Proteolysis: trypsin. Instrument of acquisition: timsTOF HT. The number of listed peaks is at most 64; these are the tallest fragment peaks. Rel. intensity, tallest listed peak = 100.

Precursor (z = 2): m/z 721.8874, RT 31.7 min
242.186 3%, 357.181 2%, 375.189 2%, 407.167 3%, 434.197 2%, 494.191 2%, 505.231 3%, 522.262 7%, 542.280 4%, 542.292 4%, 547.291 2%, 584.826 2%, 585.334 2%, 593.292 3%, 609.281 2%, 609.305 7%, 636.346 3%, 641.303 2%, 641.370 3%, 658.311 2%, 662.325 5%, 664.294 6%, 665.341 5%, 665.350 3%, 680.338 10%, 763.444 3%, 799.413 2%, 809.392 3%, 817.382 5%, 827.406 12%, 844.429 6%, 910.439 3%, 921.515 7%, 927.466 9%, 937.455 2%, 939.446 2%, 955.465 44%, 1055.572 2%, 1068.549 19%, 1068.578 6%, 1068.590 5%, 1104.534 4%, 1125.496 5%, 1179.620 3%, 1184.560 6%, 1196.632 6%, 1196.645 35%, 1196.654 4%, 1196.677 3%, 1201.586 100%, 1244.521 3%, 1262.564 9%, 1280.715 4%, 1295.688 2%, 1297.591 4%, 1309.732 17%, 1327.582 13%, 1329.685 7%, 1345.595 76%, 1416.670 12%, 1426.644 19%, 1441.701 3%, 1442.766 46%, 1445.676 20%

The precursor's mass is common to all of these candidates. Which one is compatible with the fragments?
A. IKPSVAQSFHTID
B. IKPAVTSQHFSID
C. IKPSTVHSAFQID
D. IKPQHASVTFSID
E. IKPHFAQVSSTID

C. The b and y ion matches total 7 for A, 7 for B, 15 for C, 7 for D and 8 for E.

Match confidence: 0.99
Identified fragments: b2 = 242.186, y3-H2O = 357.181, y3 = 375.189, y4-NH3 = 505.231, y4 = 522.262, y5 = 593.292, y6-H2O = 662.325, y12++ = 665.341, y6 = 680.338, b7 = 763.444, y7 = 817.382, b9 = 921.515, b10 = 1068.578, y10 = 1104.534, b11-NH3 = 1179.620, y11-NH3 = 1184.560, b11 = 1196.645, y11 = 1201.586, b12 = 1309.732, y12 = 1329.685, precursor = 1442.766